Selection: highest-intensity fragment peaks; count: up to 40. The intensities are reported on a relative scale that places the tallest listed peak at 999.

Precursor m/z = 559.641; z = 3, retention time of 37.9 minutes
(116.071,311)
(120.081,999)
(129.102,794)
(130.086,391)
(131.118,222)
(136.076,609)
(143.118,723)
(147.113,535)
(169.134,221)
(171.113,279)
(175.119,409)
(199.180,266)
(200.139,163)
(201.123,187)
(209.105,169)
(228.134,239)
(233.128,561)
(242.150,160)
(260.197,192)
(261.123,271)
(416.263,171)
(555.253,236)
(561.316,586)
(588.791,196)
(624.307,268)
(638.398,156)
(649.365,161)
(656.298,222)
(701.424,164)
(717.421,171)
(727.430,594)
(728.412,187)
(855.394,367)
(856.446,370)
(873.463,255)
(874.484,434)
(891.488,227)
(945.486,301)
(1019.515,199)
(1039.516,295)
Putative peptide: RGPEDTAQLAHAVLAK
Certainty: good
Explained intensity: 29%; Cleavages seen: 7 of 15; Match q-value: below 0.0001; Observed mass: 1675.901 Da
Assigned peaks:
- y(1), 147.11
- y(6), 638.40
- b(5), 555.25
- b(6), 656.30
- b(8), 855.39
- b(10), 1039.52
- b(11)^2, 588.79
- b(12)^2, 624.31
- y(1)-H2O, 129.10
- y(1)-NH3, 130.09
- y(2)-H2O, 200.14
- y(2)-NH3, 201.12

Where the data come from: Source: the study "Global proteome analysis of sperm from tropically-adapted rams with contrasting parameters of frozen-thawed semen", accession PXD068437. The sample is from Ovis aries. Label-free shotgun proteomics of sperm from tropically adapted hair rams classified as high or low semen freezability based on the loss of post-thaw motility. Each ram contributed two pooled sperm samples, from odd- and even-numbered collection days, each run in technical duplicate. The aim was to find proteins linked to sperm cryotolerance. Recorded for this sample: strain: hair sheep. Proteolysis was carried out with trypsin. The instrument was Q Exactive Plus.